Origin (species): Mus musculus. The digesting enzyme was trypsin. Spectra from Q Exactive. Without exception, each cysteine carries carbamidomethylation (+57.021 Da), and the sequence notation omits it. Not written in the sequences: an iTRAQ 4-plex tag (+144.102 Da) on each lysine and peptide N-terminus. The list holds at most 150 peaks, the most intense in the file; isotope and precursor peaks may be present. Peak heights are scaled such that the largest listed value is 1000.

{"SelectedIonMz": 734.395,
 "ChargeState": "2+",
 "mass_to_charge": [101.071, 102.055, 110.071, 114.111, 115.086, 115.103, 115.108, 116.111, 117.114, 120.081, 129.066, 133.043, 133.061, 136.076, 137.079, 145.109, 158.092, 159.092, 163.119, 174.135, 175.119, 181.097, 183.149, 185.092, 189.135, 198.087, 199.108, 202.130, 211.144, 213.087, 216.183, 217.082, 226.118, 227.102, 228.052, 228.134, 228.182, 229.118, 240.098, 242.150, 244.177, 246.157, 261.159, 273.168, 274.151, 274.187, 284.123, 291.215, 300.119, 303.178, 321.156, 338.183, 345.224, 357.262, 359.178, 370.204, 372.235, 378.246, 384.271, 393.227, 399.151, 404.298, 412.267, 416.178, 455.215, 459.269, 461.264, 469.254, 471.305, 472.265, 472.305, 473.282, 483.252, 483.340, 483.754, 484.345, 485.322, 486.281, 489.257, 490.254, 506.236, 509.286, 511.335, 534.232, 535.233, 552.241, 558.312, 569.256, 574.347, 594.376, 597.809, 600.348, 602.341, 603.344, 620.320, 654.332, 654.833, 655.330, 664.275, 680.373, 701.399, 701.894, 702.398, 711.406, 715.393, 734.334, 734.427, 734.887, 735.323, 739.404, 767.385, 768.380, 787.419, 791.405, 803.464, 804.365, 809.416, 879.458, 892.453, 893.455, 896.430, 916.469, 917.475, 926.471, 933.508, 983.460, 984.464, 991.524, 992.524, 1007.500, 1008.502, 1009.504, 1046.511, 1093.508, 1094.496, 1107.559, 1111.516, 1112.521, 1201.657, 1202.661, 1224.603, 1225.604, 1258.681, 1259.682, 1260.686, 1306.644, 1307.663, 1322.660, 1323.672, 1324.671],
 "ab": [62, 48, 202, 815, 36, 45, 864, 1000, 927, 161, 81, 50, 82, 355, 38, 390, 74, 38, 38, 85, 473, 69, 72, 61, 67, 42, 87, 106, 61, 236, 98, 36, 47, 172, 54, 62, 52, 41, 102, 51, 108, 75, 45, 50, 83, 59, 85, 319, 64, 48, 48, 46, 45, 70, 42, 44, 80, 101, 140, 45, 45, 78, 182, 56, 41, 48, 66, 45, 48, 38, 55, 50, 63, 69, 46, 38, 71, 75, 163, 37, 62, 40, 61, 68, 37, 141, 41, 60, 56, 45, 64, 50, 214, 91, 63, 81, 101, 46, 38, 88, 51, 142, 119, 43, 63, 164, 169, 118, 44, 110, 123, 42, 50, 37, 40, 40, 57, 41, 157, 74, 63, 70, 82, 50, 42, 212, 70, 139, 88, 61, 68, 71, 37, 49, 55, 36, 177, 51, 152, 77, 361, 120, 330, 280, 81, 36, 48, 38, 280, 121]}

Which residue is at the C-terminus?
That is arginine (R).

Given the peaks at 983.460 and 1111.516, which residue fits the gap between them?
Delta = 128.056; match: glutamine (Q) (residue mass 128.059).

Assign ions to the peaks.
imm. Q = 101.071 | imm. E = 102.055 | reporter = 114.111 | reporter = 115.103 | reporter = 115.108 | reporter = 116.111 | reporter = 117.114 | imm. F = 120.081 | imm. C(cam) = 133.043 | intact tag = 145.109 | y1-NH3 = 158.092 | y1 = 175.119 | a1 = 216.183 | b1 = 244.177 | b2 = 357.262 | b3 = 485.322 | y5 = 620.320 | b5 = 701.399 | y6 = 767.385 | y7 = 896.430 | y8 = 983.460 | y8 13C = 984.464 | b7 = 1008.502 | b7 13C = 1009.504 | y9-H2O = 1093.508 | y9-NH3 = 1094.496 | y9 = 1111.516 | y9 13C = 1112.521 | y10 = 1224.603 | y10 13C = 1225.604

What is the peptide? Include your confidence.
VLQSEFCTAIR
Estimated probability: 90%

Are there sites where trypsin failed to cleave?
The peptide contains none.

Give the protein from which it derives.
Protein lin-7 homolog A (Lin7a, Q8JZS0), residues 56 to 66.

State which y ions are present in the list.
y1, y5, y6, y7, y8, y9 and y10.

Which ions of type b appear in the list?
b1, b2, b3, b5 and b7.